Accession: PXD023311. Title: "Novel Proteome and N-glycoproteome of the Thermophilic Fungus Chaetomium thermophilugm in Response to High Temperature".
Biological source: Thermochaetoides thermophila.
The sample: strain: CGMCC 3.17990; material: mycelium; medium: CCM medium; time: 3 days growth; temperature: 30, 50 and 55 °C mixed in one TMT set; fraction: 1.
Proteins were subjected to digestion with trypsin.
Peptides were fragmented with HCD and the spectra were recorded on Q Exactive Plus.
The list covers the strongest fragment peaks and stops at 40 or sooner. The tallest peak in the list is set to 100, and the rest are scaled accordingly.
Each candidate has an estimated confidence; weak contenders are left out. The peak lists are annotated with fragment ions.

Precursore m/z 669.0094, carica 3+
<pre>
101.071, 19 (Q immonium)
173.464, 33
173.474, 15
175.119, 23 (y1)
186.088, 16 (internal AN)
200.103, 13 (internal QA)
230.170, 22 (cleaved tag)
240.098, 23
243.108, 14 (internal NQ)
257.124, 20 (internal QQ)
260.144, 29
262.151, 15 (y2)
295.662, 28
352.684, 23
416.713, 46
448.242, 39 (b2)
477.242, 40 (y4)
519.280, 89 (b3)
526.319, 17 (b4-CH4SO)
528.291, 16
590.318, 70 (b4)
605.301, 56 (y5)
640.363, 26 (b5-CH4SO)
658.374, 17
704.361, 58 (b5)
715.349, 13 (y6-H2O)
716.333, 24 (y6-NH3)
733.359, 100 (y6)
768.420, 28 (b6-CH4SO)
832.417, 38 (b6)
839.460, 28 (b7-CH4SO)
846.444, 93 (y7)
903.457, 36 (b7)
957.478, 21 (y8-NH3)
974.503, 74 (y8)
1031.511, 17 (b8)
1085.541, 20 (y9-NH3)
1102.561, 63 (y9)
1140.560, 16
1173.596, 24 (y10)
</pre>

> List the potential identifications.
(tmt)-M(ox)AAANQAQQLQQSQSR (very high)

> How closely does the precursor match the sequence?
The error is +2.7 ppm relative to the theoretical m/z of 669.0076.

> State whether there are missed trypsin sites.
No, none.

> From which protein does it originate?
Intermembrane lipid transfer protein VPS13 (VPS13, G0S3B8, Chaetomium thermophilum), residues 1230 to 1245.